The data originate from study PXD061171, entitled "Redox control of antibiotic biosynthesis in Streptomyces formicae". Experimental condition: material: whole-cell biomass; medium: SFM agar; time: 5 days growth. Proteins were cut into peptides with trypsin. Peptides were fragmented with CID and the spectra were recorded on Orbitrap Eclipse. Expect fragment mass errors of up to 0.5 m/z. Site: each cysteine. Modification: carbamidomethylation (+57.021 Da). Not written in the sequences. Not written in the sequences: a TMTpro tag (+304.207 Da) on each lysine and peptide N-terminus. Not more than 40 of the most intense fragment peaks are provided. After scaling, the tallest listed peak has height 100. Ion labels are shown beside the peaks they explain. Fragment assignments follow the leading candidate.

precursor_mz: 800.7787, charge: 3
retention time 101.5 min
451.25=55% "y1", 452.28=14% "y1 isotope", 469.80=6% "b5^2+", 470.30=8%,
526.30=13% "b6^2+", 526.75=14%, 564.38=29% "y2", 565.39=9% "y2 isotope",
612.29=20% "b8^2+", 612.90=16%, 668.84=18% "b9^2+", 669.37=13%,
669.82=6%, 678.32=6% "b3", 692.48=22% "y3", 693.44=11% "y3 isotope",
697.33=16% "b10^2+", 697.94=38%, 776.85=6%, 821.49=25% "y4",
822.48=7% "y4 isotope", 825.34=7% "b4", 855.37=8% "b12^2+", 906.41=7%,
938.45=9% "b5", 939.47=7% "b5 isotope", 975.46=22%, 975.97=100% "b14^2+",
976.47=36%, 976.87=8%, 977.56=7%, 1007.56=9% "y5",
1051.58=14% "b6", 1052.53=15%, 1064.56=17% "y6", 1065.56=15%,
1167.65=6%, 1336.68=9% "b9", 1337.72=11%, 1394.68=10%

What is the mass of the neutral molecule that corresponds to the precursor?
Using (m/z − 1.00728) × 3, the mass is 2399.314 Da.

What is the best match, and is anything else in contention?
NCVFLIDGLGWEQLK
Reliability: high, 99%
Close rivals: none

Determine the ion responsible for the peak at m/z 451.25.
The peak at m/z 451.25 belongs to y1, i.e. the last residue (K), charge 1+.

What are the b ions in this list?
b3, b4, b5, b6, b8, b9, b10, b12 and b14.

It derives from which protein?
Alkaline phosphodiesterase I / Nucleotide pyrophosphatase (KY5_5980, A0A291QHG6), residues 57 to 71.

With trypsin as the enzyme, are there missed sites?
No missed sites.